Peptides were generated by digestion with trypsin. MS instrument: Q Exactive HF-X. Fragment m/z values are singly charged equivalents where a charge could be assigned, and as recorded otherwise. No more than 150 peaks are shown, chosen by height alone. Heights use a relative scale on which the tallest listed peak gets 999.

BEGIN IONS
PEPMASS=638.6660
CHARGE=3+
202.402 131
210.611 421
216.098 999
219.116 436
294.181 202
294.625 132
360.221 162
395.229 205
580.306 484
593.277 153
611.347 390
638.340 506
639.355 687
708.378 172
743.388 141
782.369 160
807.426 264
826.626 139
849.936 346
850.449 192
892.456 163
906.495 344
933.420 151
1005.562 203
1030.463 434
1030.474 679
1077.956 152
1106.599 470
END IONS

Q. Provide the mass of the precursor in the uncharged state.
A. Using (m/z − 1.00728) × 3, the mass is 1912.976 Da.

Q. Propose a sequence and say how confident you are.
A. SQGGVNAGHTVVVQGQTFK (confidence 99%)

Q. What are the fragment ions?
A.
b2: 216.098
y2: 294.181
y3: 395.229
y5: 580.306
y6: 708.378
y14²⁺: 743.388
y7: 807.426
y17²⁺: 849.936
y8: 906.495
y9: 1005.562
y10: 1106.599

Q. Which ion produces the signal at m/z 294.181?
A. The identity of the m/z 294.181 peak is y2: the last 2 residues (FK), charge 1+.